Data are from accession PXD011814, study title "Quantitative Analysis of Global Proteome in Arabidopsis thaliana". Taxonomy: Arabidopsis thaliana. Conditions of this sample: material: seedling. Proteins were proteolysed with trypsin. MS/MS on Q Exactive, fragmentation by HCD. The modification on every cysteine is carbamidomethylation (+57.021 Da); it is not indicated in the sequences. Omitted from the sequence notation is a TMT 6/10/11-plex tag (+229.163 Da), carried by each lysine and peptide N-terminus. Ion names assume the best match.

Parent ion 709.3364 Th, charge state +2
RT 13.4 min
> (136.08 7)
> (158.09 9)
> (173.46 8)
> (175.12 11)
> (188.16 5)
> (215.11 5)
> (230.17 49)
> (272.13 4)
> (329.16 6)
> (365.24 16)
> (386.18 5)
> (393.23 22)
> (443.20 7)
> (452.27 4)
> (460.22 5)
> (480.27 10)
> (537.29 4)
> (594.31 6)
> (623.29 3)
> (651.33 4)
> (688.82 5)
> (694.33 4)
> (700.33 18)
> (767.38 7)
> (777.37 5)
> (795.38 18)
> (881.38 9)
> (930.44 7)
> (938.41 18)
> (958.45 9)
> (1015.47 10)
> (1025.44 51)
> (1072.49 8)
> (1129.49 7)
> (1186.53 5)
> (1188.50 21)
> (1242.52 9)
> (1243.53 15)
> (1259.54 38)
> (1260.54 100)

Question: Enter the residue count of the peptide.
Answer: The peptide has 14 residues.

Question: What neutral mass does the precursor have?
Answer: With 1.00728 as the proton mass, (m/z − 1.00728) × 2 = 1416.658 Da.

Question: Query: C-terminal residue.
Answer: R, that is, arginine.

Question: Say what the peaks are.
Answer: 1025.44 is y13+, 230.17 is cleaved tag, 393.23 is b1+, 938.41 is y12+, 700.33 is parent-H2O++, 795.38 is b7+, 365.24 is a1+, 175.12 is y1+, 480.27 is b2+, 1015.47 is b9+, 958.45 is b8+, 158.09 is y1-NH3+, 881.38 is y11+, 1072.49 is b10+, 136.08 is imm Y, 930.44 is a8+, 443.20 is y6-NH3+, 767.38 is a7+, 1129.49 is b11+, 329.16 is y4-NH3+, 594.31 is b4+, 777.37 is b7-H2O+, 1186.53 is b12+, 215.11 is y2-NH3+, 460.22 is y6+, 386.18 is y5-NH3+, 452.27 is a2+, 651.33 is b5+, 537.29 is b3+, 272.13 is y3-NH3+, 623.29 is y7+

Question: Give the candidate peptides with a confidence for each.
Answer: YSGGGGSYGGGGGR
Conf.: almost certain

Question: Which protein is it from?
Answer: Glycine-rich RNA-binding protein 7 (RBG7, Q03250), residues 111 to 124 (other genes whose proteins hold it: 1).

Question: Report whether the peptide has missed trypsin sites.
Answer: No missed sites.

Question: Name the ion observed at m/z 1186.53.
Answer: The peak at m/z 1186.53 is the ion b12+, which here means the first 12 residues (YSGGGGSYGGGG), charge 1+.